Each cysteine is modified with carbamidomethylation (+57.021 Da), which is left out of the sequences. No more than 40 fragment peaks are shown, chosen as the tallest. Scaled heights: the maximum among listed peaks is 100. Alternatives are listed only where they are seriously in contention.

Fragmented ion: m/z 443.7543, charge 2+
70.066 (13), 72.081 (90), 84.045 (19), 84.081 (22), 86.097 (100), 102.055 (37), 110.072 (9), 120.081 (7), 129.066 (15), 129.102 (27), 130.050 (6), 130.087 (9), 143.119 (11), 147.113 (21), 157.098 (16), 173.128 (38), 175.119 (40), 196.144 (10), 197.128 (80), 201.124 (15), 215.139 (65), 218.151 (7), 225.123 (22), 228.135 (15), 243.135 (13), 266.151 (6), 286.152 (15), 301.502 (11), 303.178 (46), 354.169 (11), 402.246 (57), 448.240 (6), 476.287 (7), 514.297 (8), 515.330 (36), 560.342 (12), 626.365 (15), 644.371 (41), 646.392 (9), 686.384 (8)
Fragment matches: 175.119 is y1 +R, 303.178 is y2 +Q, 402.246 is y3 +V, 515.330 is y4 +L, 644.371 is y5 +E, 243.135 is b2 +EI, 286.152 is y2-NH3, 626.365 is y5-H2O, 225.123 is b2-H2O, 354.169 is b3-H2O, 102.055 is a1, 215.139 is a2, 228.135 is VQ internal, 72.081 is V immonium, 84.045 is E-H2O immonium, 86.097 is L/I immonium
ID: EIELVQR
Conf.: 0.99
Modifications: none
Chemical formula: C38H67N11O13
Error: +2.3 ppm
Intensity explained: 63%

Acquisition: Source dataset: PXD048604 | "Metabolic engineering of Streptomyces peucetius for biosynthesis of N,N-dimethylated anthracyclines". The analysed material came from Streptomyces peucetius subsp. caesius. Digested with trypsin. Mass spectrometer Q Exactive HF, fragmentation HCD.